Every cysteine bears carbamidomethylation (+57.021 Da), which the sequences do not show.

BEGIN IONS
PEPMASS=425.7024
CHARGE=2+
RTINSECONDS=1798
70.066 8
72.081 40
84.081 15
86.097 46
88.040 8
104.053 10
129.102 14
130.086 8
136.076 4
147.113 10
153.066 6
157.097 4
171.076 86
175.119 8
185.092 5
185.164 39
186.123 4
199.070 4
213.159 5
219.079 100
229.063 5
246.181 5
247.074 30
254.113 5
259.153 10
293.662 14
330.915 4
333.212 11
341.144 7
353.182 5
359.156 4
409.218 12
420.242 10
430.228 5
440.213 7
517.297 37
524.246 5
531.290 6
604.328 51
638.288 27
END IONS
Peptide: DMSPSSVK
Chance of being right: 99%
Precursor error: +0.0 ppm
Explained intensity: 58%
Backbone bonds with an ion: 6 of 7
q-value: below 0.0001
From protein: Lipoprotein (BATR1942_21055, A0ABM5M4P2)
Taxon: Bacillus atrophaeus
Stretches of unproven order: D1-M2
Identified fragments:
* 70.066 = imm P
* 72.081 = imm V
* 84.081 = imm K-NH3
* 88.040 = a1
* 104.053 = imm M
* 129.102 = y1-H2O
* 130.086 = y1-NH3
* 147.113 = y1
* 157.097 = SP-CO internal
* 185.092 = SP internal
* 219.079 = a2
* 229.063 = b2-H2O
* 246.181 = y2
* 247.074 = b2
* 259.153 = y5^2
* 293.662 = y6-H2O^2
* 333.212 = y3
* 359.156 = SPSS internal
* 420.242 = y4
* 517.297 = y5
* 604.328 = y6

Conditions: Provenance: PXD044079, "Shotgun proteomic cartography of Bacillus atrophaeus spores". The sample comes from Bacillus atrophaeus ATCC 9372. Recorded for this sample: strain: ATCC 9372; material: spores; extract: SDS-PAGE single band, trypsin digest. Protease for the digest: trypsin. MS/MS acquired on Q Exactive HF.